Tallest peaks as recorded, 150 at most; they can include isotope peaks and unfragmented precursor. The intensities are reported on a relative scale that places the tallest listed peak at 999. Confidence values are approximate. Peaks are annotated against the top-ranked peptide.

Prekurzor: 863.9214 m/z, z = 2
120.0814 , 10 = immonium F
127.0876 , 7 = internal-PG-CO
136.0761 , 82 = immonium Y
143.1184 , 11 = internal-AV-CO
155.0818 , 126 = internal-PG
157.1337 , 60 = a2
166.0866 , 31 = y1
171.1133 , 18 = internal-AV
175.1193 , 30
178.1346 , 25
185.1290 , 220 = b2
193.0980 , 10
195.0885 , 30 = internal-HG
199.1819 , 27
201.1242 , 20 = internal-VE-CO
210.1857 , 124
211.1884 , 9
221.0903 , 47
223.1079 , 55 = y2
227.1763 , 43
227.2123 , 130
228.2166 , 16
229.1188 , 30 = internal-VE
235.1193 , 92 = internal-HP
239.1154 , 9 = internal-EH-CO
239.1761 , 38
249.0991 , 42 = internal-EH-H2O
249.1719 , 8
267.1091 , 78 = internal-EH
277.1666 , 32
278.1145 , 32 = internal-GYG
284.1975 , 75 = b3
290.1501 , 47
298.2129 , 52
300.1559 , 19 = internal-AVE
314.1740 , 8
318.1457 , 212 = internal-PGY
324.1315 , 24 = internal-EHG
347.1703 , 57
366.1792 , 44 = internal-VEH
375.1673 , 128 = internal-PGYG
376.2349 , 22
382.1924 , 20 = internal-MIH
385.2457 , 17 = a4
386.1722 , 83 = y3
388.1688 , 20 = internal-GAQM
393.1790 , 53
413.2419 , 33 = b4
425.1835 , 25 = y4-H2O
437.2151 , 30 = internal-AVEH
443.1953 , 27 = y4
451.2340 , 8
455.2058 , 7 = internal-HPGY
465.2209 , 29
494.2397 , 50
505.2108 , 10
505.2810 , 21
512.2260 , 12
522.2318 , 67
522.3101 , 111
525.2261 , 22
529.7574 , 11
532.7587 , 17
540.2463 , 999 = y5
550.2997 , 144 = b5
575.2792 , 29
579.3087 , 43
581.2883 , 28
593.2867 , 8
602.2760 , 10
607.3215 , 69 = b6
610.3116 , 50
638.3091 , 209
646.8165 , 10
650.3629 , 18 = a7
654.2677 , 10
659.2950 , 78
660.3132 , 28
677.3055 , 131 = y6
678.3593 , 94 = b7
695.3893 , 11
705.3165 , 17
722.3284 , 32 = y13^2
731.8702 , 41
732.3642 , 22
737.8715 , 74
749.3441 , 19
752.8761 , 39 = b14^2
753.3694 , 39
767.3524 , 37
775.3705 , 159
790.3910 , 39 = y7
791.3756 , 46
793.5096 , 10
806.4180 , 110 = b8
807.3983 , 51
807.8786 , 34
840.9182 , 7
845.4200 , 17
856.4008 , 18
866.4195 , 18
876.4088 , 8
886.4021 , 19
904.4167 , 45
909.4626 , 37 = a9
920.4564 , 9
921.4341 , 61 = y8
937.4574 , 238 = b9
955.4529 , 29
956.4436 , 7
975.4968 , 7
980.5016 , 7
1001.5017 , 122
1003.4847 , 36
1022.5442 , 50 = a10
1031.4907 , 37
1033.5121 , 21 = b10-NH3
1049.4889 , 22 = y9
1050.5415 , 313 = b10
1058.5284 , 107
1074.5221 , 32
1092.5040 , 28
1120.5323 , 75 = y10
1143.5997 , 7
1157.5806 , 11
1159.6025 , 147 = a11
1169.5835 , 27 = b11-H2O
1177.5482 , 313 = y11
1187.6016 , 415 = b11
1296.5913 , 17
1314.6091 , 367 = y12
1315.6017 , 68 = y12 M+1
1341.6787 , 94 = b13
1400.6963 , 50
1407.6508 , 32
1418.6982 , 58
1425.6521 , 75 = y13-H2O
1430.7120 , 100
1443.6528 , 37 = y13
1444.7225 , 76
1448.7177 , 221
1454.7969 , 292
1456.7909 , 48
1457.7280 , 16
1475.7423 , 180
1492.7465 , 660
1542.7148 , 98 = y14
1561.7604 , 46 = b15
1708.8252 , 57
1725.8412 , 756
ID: IAVEHGAQMIHPGYGF
How sure: almost certain, 99%
Could also be: n/a
Precursor mass error: -0.8 ppm | Matched intensity: 52% | Bonds covered: 14 of 15 | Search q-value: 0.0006 | From protein: Pyruvate carboxylase (SMACR_05967, A0A8S8ZUM7) | Residues: 92-107 | Taxon: Sordaria macrospora | Neutral mass: 1725.828 Da

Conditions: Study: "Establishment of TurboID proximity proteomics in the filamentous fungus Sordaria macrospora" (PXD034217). The biological material was derived from Sordaria macrospora. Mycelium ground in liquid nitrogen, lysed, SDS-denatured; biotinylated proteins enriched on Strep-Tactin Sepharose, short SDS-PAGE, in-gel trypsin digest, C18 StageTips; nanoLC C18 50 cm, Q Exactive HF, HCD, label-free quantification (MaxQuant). Recorded for this sample: material: mycelium; medium: Sordaria Westergaard's medium with 50 nM biotin and 40 mg/L arginine; time: 4 days growth; treatment: biotin boost 10 µM, 30 min; extract: biotin affinity purification (Strep-Tactin). Protease for the digest: trypsin. The instrument in this experiment was Q Exactive HF. The peak lists were processed by MaxQuant, which moves fragments of known charge to their 1+ m/z.